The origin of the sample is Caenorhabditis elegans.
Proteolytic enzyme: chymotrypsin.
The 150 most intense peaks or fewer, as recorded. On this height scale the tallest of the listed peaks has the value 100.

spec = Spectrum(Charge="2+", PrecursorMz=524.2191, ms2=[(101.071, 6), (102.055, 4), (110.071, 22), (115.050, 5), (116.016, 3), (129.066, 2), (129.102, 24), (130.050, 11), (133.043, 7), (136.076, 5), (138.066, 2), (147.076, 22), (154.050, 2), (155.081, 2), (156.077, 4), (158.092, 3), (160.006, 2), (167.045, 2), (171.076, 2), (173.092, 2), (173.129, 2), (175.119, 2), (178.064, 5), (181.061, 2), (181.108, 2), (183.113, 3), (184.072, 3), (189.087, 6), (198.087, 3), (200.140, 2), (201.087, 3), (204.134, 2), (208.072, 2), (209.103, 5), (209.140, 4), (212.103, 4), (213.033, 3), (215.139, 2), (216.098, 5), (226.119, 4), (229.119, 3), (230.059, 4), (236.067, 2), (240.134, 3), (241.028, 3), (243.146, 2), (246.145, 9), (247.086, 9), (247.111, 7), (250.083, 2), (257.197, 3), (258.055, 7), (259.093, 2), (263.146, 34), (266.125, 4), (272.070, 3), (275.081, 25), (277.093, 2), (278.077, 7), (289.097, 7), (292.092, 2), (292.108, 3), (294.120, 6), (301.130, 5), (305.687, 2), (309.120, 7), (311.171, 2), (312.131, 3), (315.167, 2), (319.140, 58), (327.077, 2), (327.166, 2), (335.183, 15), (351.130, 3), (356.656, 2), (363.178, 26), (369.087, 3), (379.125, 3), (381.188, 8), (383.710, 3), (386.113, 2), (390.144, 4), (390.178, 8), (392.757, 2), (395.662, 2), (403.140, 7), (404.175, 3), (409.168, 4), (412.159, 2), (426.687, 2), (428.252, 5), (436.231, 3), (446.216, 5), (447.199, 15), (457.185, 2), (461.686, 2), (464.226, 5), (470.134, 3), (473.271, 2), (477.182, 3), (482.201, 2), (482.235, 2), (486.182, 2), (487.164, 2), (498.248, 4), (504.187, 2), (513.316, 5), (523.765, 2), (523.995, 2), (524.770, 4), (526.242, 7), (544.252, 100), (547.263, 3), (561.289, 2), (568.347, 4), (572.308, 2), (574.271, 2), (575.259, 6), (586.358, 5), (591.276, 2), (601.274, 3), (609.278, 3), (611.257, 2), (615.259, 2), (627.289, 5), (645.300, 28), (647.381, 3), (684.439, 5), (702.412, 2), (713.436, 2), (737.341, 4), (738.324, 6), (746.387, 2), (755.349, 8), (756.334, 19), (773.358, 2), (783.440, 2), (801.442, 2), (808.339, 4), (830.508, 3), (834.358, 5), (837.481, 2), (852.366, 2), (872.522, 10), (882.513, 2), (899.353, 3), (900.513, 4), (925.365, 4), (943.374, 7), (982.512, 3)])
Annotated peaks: 101.071 immonium Q; 110.071 immonium H; 129.066 internal-GA; 133.043 immonium C(cam); 136.076 immonium Y; 155.081 internal-PG; 181.108 internal-AH-CO; 209.103 internal-AH; 226.119 internal-PGA; 247.086 a2+; 258.055 b2-NH3+; 266.125 internal-GAH; 275.081 b2+; 289.097 internal-C[Carbamidomethyl]Q; 301.130 y2-H2O+; 319.140 y2+; 327.166 internal-QTP; 363.178 internal-PGAH; 386.113 b3-NH3+; 390.144 internal-C[Carbamidomethyl]QT; 390.178 y3+; 403.140 b3+; 447.199 y4+; 486.182 b4-H2O+; 487.164 b4-NH3+; 504.187 b4+; 544.252 y5+; 627.289 y6-H2O+; 645.300 y6+; 755.349 y7-H2O+; 756.334 y7-NH3+; 773.358 y7+
Sequences that fit: {"NC[Carbamidomethyl]QTPGAHY": "99%"}
Formula: C43H62N14O15S
Theoretical neutral mass: 1046.4240 Da
Precursor error: -0.3 ppm
Explained intensity: 46%
Backbone bonds with an ion: 6 of 8
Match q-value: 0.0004
Source protein: C-type lectin domain-containing protein (clec-79, Q20528)
Specificity: one end was not made by the enzyme